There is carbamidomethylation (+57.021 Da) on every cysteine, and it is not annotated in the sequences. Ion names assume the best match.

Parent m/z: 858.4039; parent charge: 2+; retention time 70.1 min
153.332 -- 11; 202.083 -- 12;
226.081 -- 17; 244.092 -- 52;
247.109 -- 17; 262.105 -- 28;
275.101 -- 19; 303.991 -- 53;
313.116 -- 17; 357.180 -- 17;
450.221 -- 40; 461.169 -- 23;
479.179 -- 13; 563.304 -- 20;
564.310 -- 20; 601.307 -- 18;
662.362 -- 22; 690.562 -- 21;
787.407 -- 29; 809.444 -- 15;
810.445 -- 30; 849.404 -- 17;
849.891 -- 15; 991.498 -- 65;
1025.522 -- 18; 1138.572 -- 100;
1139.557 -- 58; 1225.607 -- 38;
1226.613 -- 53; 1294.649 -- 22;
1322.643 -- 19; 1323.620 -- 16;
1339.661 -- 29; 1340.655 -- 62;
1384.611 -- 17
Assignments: 275.101 is b2-H2O; 461.169 is b4-H2O; 479.179 is b4; 601.307 is y5; 787.407 is y7; 849.404 is parent-H2O^2; 849.891 is parent-NH3^2; 991.498 is y9; 1138.572 is y10; 1294.649 is y12
Assignment: EYEGVFGFSVSHTTR (highly likely)
Modifications: none
Formula: C77H110N20O25
Precursor mass error: -1.1 ppm
Share of listed intensity explained: 31%
Bond coverage: 6 of 14
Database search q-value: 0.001
Precursor neutral mass: 1714.793 Da

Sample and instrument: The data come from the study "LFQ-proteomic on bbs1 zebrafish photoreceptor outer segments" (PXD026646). Derived from Danio rerio. Sample conditions: material: photoreceptor outer segments (retina); genotype: bbs1 knockout; time: adult, 5 months; extract: sucrose gradient enriched outer segments. Proteins were proteolysed with trypsin. Tandem mass spectra were obtained on Q Exactive HF by means of HCD fragmentation.